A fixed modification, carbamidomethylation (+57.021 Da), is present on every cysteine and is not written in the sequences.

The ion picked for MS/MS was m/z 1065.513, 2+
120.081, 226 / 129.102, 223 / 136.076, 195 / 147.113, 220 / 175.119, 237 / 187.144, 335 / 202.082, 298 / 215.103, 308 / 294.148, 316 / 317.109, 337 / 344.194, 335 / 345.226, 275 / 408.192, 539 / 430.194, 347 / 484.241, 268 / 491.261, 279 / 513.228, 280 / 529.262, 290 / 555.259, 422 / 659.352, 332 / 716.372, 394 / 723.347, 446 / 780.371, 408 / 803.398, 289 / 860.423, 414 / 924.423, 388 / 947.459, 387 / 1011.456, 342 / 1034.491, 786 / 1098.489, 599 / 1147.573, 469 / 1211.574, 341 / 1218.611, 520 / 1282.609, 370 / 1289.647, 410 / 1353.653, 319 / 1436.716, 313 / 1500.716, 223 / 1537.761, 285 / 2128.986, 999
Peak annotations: imm(F) = 120.081, y1-18 = 129.102, y1 = 147.113, GSG internal = 202.082, b2 = 215.103, y2 = 294.148, DSN internal = 317.109, y3-64 = 344.194, y3 = 408.192, DSNL internal = 430.194, y4-64 = 491.261, b5 = 529.262, y4 = 555.259, y6-64 = 659.352, y7-64 = 716.372, y6 = 723.347, y7 = 780.371, y8-64 = 803.398, y9-64 = 860.423, y9 = 924.423, y10-64 = 947.459, y10 = 1011.456, y11-64 = 1034.491, y11 = 1098.489, y12-64 = 1147.573, y12 = 1211.574, y13-64 = 1218.611, y13 = 1282.609, y14-64 = 1289.647, y14 = 1353.653, y15-64 = 1436.716, y15 = 1500.716, y16-64 = 1537.761
Proposed peptides: {"VDSNLTFAALSSGSGPAFNM[Oxidation]K": 0.99}
Modified residues: oxidation on M20 | Molecular formula: C92H144N24O32S | Intensity explained: 82% | Cleavages seen: 15 of 20 | Neutral mass: 2129.011 Da

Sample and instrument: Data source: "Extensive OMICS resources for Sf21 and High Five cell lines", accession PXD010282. The study covers Spodoptera frugiperda and Trichoplusia ni. Recorded for this sample: strain: Sf21; material: cells; extract: tryptic peptides, high pH reversed-phase prefractionated; method: MaxQuant Andromeda peak list, HCD FTMS. Protease used: trypsin. Peaks come from MaxQuant's processed lists, in which most multiply charged fragments are given as 1+.